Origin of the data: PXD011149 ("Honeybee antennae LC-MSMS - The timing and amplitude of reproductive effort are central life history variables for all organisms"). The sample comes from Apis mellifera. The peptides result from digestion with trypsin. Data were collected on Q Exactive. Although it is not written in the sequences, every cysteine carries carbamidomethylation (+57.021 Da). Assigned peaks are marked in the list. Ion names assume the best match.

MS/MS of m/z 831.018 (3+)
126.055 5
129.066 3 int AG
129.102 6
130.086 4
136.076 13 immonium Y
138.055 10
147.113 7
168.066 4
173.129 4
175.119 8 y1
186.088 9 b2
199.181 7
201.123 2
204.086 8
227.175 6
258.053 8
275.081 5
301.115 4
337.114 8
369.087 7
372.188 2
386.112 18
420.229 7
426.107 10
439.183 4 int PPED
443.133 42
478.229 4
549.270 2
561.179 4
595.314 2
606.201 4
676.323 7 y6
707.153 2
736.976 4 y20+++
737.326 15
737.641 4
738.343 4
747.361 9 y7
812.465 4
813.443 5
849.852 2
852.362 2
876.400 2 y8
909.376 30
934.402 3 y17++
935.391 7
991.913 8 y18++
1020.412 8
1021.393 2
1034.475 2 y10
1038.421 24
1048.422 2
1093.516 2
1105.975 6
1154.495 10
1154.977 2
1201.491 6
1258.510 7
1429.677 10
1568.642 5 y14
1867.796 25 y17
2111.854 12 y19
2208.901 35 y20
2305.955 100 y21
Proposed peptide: GQPPEDGIEYYGEGTEAGQCGVR + a sodium ion in place of a proton (+21.982 Da) (site open)
Posterior probability: 90%
Runners-up: none
Source protein: Fasciclin-3 isoform X1 (LOC724243, A0A7M7MS10)
Protein positions: 82-104
Taxon: Apis mellifera
Precursor neutral mass: 2490.032 Da